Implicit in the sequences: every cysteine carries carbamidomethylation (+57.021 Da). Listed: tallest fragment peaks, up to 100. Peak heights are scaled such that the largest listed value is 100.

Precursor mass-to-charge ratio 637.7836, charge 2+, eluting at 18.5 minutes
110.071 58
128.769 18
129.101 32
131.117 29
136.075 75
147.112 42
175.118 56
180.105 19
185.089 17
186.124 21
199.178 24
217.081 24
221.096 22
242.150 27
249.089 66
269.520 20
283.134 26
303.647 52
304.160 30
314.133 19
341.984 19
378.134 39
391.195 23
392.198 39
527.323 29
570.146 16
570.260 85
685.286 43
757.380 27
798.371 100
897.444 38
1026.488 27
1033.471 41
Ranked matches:
1) M(ox)TEVLDHEER	0.99
Modified residues: oxidation on M1
Formula: C51H83N15O21S
Theoretical neutral mass: 1273.5609 Da
Intensity explained: 50%
Organism: Homo sapiens
Measured neutral mass: 1273.553 Da
Peak annotations:
798.37,y6
570.26,y4
249.09,b2
110.07,immonium H
175.12,y1
685.29,y5
378.13,b3
897.44,y7
304.16,y2
1026.49,y8
221.10,a2
314.13,b3-CH4SO
185.09,b2-CH4SO

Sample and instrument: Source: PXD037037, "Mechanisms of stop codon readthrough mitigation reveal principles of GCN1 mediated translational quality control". The study's record names Caenorhabditis elegans and Homo sapiens. Proteins were digested with trypsin. Acquired on Q Exactive HF with HCD.